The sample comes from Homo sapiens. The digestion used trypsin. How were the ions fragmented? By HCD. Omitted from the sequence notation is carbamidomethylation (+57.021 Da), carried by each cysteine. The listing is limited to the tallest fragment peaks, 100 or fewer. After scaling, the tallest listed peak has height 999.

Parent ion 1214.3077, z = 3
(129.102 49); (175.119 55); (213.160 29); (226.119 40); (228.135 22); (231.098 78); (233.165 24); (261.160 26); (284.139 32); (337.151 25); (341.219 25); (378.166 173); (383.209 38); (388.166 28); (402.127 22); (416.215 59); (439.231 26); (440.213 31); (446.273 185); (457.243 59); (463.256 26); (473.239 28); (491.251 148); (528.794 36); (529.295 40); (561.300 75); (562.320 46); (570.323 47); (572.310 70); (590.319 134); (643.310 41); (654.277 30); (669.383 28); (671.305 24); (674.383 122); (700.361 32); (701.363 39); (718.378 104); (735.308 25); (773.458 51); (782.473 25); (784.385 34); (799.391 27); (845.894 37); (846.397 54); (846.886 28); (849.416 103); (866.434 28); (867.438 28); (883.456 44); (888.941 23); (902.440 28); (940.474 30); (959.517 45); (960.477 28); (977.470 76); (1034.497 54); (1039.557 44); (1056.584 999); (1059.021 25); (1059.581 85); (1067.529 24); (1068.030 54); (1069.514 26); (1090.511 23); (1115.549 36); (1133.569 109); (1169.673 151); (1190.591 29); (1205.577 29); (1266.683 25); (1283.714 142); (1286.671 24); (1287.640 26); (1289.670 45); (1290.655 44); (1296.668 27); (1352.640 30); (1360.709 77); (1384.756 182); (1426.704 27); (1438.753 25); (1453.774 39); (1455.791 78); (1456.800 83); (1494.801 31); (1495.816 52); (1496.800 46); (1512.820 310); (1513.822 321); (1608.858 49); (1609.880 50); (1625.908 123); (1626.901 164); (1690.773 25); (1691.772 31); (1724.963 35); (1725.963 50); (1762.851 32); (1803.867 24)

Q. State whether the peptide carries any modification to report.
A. No, none.

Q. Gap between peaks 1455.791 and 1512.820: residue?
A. The spacing comes out at 57.029. That corresponds to glycine (G), residue mass 57.021.

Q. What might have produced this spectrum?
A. TEFLVQMQGVGVDNDGILVLGATNIPWVLDSAIR (confidence 99%)

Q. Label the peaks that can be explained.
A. y1 (175.119), LV internal (213.160), VQ internal (228.135), b2 (231.098), FL-CO internal (233.165), FL internal (261.160), PW internal (284.139), LVQ internal (341.219), b3 (378.166), PWV internal (383.209), QMQ internal (388.166), DNDG internal (402.127), y4 (446.273), a4 (463.256), b4-H2O (473.239), b4 (491.251), y9++ (528.794), y9++ isotope (529.295), y5 (561.300), a5 (562.320), b5-H2O (572.310), b5 (590.319), y6 (674.383), b6-H2O (700.361), b6 (718.378), y7 (773.458), b7 (849.416), b8 (977.470), b9 (1034.497), y9-NH3 (1039.557), y9 (1056.584), b10-H2O (1115.549), b10 (1133.569), y10 (1169.673), b11 (1190.591), y11-NH3 (1266.683), y11 (1283.714), b12 (1289.670), y12 (1384.756), y13-NH3 (1438.753), y28-NH3++ (1453.774), y13 (1455.791), y13 isotope (1456.800), y14-H2O (1494.801), y14-H2O isotope (1495.816), y14 (1512.820), y14 isotope (1513.822), y15-NH3 (1608.858), y15 (1625.908), y15 isotope (1626.901), b16 (1690.773), b16 isotope (1691.772), y16 (1724.963), y16 isotope (1725.963), b17 (1803.867)

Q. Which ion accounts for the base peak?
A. Assignment for m/z 1056.584: y9, i.e. the last 9 residues (PWVLDSAIR), charge 1+.

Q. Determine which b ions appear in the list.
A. b2, b3, b4, b5, b6, b7, b8, b9, b10, b11, b12, b16 and b17.

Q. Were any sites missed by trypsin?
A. The peptide contains none.

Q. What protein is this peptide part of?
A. Vacuolar protein sorting-associated protein 4B (VPS4B, O75351), residues 256 to 289.